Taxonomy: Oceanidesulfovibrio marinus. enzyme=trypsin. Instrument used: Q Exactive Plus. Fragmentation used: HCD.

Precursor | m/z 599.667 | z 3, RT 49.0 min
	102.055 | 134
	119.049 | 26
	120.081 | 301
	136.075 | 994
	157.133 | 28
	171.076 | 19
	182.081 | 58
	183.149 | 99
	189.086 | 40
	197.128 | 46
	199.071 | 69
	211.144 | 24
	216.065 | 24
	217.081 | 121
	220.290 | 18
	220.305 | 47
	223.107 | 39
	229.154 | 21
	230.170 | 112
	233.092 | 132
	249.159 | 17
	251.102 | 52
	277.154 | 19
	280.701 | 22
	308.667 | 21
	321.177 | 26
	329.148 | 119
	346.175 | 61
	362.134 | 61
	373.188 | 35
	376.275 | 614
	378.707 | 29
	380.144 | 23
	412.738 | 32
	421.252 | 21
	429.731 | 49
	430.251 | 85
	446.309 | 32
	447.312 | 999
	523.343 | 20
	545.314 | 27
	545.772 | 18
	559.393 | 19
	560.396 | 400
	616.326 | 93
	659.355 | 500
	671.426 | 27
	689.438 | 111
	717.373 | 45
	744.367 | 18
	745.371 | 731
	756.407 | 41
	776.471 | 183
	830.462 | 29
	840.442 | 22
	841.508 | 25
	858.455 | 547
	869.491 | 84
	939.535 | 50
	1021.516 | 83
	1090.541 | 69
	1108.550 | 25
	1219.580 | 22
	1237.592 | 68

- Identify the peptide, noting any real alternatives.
  [TMT6plex]-AEWEIYSELAK[TMT6plex], confident

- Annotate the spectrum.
  imm. E 102.055
imm. Y 136.075
internal SE-CO 189.086
internal SE-H2O 199.071
internal SE 217.081
internal YS-CO 223.107
whole tag 230.170
internal YS-H2O 233.092
internal IY-CO 249.159
internal YS 251.102
internal IY 277.154
y3^2+ 280.701
internal YSE-H2O 362.134
y1 376.275
internal YSE 380.144
b2 430.251
y2 447.312
y3 560.396
b3 616.326
y4-H2O 671.426
y4 689.438
a4 717.373
b4 745.371
y5 776.471
a5 830.462
b5-H2O 840.442
b5 858.455
y6 939.535
b6 1021.516
b7-H2O 1090.541
b7 1108.550
b8-H2O 1219.580
b8 1237.592